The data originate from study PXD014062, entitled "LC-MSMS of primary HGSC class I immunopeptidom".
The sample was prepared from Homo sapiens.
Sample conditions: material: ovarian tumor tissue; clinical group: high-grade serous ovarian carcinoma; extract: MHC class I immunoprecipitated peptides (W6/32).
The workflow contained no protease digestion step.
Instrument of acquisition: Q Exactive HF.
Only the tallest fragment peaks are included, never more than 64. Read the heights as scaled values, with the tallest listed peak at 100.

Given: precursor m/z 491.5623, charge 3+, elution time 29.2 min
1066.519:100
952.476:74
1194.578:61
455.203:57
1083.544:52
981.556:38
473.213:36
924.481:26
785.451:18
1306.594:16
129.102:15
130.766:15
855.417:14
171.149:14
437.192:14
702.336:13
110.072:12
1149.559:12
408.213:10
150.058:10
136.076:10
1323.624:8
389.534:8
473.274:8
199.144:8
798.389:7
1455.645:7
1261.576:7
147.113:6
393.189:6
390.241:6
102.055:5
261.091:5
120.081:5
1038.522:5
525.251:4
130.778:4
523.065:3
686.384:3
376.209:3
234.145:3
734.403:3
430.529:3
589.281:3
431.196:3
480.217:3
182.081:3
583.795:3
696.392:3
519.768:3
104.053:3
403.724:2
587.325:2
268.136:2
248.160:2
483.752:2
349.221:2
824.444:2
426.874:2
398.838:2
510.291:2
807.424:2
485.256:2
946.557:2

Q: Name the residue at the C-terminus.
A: M, methionine.

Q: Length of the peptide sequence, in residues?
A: 11 amino acid residues.

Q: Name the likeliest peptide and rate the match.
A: RRMEELHNQEM (99%)

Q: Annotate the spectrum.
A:
- y1, 150.058
- b5, 702.336
- b6++, 408.213
- b7, 952.476
- b8, 1066.519
- b9, 1194.578
- b10, 1323.624
- y2-H2O, 261.091
- b6-NH3, 798.389
- b8-NH3++, 525.251
- b9-NH3++, 589.281
- b10-NH3, 1306.594
- a7, 924.481
- a8, 1038.522
- immonium E, 102.055
- immonium M, 104.053
- immonium H, 110.072